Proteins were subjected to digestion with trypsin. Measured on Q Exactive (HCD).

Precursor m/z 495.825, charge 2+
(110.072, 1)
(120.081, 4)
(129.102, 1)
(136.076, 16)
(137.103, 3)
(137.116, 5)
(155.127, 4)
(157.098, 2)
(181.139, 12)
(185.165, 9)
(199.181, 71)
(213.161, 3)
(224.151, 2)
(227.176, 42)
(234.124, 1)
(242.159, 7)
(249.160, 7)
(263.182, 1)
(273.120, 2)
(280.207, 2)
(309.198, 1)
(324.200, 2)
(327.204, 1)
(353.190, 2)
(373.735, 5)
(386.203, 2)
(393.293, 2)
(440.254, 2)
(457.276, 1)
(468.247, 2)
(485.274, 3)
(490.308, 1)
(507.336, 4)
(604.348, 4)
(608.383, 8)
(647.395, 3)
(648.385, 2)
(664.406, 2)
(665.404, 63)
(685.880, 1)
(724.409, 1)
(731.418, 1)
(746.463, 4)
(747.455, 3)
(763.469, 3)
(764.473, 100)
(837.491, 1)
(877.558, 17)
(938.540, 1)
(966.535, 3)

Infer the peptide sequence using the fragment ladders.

Neutral mass 989.635 Da (precursor m/z 495.825, 2+).

y series, read from the C-terminus, starting from water plus a proton (19.018):
y1 181.139: +162.121 = R(+6.02)
y2 280.207: +99.068 = V
y3 393.293: +113.086 = L/I
y4 507.336: +114.043 = N
y5 608.383: +101.047 = T
y6 665.404: +57.021 = G
y7 764.473: +99.069 = V
y8 877.558: +113.085 = L/I
Remainder from the last y ion to MH+: 113.08 = L/I

The assignment is ILVGTNLVR[Label:13C(6)], and calculation gives its mass as 989.633 Da. The steps do not tell L from I, so the letters chosen there are not shown by the ladders.

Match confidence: 99%
Peak annotations:
129.102	int. VG-CO
157.098	int. VG
181.139	y1
185.165	int. LV-CO
199.181	a2
213.161	int. LV
227.176	b2
263.182	y2-NH3
273.120	int. GTN
280.207	y2
324.200	y6-H2O(2+)
327.204	int. NLV
373.735	y7-H2O(2+)
386.203	int. GTNL
393.293	y3
490.308	y4-NH3
507.336	y4
608.383	y5
647.395	y6-H2O
665.404	y6
746.463	y7-H2O
764.473	y7
877.558	y8